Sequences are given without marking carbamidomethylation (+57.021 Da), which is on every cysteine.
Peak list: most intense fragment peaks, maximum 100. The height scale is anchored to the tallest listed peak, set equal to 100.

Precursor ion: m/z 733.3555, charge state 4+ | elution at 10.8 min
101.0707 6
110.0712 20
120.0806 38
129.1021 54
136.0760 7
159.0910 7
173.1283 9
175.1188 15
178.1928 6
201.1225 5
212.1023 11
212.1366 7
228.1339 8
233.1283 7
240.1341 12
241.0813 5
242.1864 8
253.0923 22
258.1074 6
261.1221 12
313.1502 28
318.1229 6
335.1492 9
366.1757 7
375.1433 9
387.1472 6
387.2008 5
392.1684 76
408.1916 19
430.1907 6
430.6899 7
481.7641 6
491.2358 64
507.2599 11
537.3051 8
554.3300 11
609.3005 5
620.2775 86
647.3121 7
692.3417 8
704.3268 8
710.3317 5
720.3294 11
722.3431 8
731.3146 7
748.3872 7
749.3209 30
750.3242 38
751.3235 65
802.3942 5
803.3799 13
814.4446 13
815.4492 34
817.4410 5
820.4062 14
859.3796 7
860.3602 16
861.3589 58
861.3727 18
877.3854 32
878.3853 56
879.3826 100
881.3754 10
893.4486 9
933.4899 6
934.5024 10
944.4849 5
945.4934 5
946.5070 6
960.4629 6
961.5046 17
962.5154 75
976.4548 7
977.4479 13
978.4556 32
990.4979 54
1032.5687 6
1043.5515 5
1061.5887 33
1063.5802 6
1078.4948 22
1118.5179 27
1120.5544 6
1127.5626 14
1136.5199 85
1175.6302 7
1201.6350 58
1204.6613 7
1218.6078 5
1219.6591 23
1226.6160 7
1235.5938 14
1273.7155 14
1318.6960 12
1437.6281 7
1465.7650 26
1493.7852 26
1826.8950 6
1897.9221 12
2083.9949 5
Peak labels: 175.12 y1 +R, 893.45 y8, 990.50 y9 +P, 1127.56 y10 +H, 1226.62 y11 +V, 1493.79 y14 +PAV, 1826.90 y17 +SMD, 1897.92 y18 +A, 2083.99 y19 +W, 253.09 b2 +DH, 366.18 b3 +L, 609.30 b6 +TAA, 1437.63 b13, 692.34 b7-H2O, 110.07 Imm-H, 136.08 Imm-Y, 159.09 Imm-W
Candidate sequences:
* DHLTAATHWASMDPAVVHPELNGAAYR: 0.90
Modifications: none | Elemental formula: C129H192N38O39S | Calculated monoisotopic mass: 2929.3930 Da | Cleavages seen: 12 of 26 | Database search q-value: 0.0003 | Neutral mass: 2929.393 Da | Residues whose order the peaks leave open: D1-H2, T4-A6, T7-H8, S11-D13, P14-V16, E20-Y26

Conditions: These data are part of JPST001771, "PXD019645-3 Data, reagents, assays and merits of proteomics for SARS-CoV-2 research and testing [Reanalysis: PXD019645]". The sample: material: cells. Protein cleavage by trypsin. Mass spectrometer used: Orbitrap Fusion Lumos.